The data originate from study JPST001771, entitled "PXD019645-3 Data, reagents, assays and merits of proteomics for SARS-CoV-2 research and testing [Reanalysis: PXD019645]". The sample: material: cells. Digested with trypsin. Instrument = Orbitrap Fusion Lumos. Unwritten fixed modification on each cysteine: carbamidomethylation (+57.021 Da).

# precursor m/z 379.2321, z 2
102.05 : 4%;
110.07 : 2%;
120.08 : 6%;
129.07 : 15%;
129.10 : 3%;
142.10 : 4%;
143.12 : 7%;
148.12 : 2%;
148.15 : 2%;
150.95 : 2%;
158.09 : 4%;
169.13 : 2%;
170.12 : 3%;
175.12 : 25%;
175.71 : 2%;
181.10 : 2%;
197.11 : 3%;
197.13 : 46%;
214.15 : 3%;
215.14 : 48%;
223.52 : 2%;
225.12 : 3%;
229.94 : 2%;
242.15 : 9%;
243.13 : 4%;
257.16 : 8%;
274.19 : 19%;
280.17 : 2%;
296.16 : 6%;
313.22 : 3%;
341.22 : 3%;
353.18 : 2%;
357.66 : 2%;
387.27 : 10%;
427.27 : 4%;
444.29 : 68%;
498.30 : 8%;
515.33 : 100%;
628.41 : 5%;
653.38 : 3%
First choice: EIAGLVR, probability 99%
PTMs: none
Monoisotopic mass: 756.4494 Da
Mass error: +0.3 ppm
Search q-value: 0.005
Order not fixed by the main ion series: none
Fragment ions: a1 102.05, int(AG) 129.07, y1-NH3 158.09, y1 175.12, a2 215.14, b2-H2O 225.12, int(IAG) 242.15, b2 243.13, y2-NH3 257.16, y2 274.19, b3-H2O 296.16, int(AGLV) 341.22, b4-H2O 353.18, y3 387.27, y4-NH3 427.27, y4 444.29, y5-NH3 498.30, y5 515.33, y6 628.41